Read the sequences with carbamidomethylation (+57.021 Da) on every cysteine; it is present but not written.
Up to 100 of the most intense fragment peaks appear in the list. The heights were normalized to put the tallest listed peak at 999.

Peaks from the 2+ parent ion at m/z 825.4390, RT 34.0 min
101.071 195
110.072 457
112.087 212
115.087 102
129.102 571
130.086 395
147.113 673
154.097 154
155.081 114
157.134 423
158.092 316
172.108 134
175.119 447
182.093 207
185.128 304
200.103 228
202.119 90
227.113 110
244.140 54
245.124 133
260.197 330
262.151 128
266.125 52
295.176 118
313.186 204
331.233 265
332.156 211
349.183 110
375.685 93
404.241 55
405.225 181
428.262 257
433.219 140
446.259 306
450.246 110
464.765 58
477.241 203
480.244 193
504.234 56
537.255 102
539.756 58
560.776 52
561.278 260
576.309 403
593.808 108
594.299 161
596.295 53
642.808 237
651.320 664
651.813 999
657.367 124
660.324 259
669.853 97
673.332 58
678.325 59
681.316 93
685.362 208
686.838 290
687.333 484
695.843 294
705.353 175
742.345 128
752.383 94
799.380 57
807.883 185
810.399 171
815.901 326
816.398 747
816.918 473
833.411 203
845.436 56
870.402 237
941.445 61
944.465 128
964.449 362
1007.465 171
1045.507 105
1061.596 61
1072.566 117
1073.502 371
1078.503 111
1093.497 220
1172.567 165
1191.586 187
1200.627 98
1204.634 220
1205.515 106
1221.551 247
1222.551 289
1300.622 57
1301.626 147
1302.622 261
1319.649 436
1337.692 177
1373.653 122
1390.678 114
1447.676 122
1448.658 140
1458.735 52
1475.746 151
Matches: {"QALHQARGNLDDALK": "99%"}
Molecular formula: C69H116N24O23
Monoisotopic mass: 1648.8645 Da
Error: -0.6 ppm
Backbone bonds with an ion: 10 of 14
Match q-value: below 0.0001
Protein match: NEDD8 ultimate buster 1 (Nub1, P54729)
Protein positions: 450-464
Order not fixed by the main ion series: Q1-A2, A6-R7, G8-L10
Fragment ions:
- a1, 101.071
- Imm-H, 110.072
- Imm-R-NH3, 112.087
- y1-H2O, 129.102
- y1-NH3, 130.086
- y1, 147.113
- internal AL-CO, 157.134
- a2, 172.108
- b2-H2O, 182.093
- internal AL, 185.128
- b2, 200.103
- y2, 260.197
- internal HQ, 266.125
- b3-H2O, 295.176
- b3, 313.186
- y3, 331.233
- b4-NH3, 433.219
- y4, 446.259
- b4, 450.246
- b9-NH3^2, 480.244
- y5, 561.278
- b11-H2O^2, 593.808
- b11-NH3^2, 594.299
- b12-H2O^2, 651.320
- b12-NH3^2, 651.813
- b12^2, 660.324
- b13-H2O^2, 686.838
- b13-NH3^2, 687.333
- b13^2, 695.843
- b14^2, 752.383
- parent-NH3^2, 816.918
- y8, 845.436
- y10, 1072.566
- y11, 1200.627
- b12-H2O, 1301.626
- b12-NH3, 1302.622
- b12, 1319.649
- y12, 1337.692
- b13-NH3, 1373.653
- b13, 1390.678

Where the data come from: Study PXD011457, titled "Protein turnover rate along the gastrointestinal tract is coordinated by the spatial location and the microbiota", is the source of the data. Origin (species): Mus musculus. Recorded for this sample: fraction: SAX fraction pH 11. Enzyme used for proteolysis: trypsin. Fragmentation = HCD.